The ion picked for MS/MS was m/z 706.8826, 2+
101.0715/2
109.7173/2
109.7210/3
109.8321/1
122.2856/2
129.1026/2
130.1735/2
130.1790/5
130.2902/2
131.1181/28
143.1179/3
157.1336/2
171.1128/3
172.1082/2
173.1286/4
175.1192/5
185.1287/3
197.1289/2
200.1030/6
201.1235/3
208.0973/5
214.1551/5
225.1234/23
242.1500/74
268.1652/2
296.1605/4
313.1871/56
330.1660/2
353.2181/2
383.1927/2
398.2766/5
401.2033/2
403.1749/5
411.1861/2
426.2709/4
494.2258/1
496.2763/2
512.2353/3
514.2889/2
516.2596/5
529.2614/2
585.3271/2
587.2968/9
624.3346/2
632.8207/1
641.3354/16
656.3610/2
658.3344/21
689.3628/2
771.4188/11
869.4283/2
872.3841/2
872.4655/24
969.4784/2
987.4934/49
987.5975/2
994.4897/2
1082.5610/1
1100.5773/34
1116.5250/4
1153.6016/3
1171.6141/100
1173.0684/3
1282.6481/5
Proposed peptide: IQAIDTLAALC[Nethylmaleimide]R
P(correct): 0.99
Mods: N-ethylmaleimide on C11
Formula: C61H105N17O19S
Calculated mass: 1411.7493 Da
Error: +0.9 ppm
Share of listed intensity explained: 82%
Backbone bonds with an ion: 10 of 11
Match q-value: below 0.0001
Measured neutral mass: 1411.751 Da
Residues the ladder does not order: I1-Q2
Peak identities:
101.0715/2 = immonium Q
109.7173/2 = ?
109.7210/3 = ?
109.8321/1 = ?
122.2856/2 = ?
129.1026/2 = ?
130.1735/2 = ?
130.1790/5 = ?
130.2902/2 = ?
131.1181/28 = ?
143.1179/3 = ?
157.1336/2 = int(AI-CO)
171.1128/3 = ?
172.1082/2 = int(QA-CO)
173.1286/4 = ?
175.1192/5 = y1
185.1287/3 = int(AI)
197.1289/2 = ?
200.1030/6 = int(QA)
201.1235/3 = ?
208.0973/5 = ?
214.1551/5 = a2
225.1234/23 = b2-NH3
242.1500/74 = b2
268.1652/2 = ?
296.1605/4 = b3-NH3
313.1871/56 = b3
330.1660/2 = int(IDT)
353.2181/2 = ?
383.1927/2 = ?
398.2766/5 = a4
401.2033/2 = int(AIDT)
403.1749/5 = y2
411.1861/2 = ?
426.2709/4 = b4
494.2258/1 = ?
496.2763/2 = ?
512.2353/3 = ?
514.2889/2 = ?
516.2596/5 = y3
529.2614/2 = ?
585.3271/2 = ?
587.2968/9 = y4
624.3346/2 = b6-H2O
632.8207/1 = ?
641.3354/16 = y11-H2O 2+
656.3610/2 = ?
658.3344/21 = y5
689.3628/2 = ?
771.4188/11 = y6
869.4283/2 = ?
872.3841/2 = ?
872.4655/24 = y7
969.4784/2 = y8-H2O
987.4934/49 = y8
987.5975/2 = ?
994.4897/2 = ?
1082.5610/1 = y9-H2O
1100.5773/34 = y9
1116.5250/4 = ?
1153.6016/3 = y10-H2O
1171.6141/100 = y10
1173.0684/3 = ?
1282.6481/5 = y11-NH3

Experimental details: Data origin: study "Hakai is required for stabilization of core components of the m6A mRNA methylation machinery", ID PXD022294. Species sampled: Drosophila melanogaster. Recorded for this sample: strain: S2R+; material: cells; genotype: control knockdown (lacZ dsRNA). Peptides were generated by digestion with trypsin. Recorded with HCD fragmentation (instrument: Q Exactive Plus).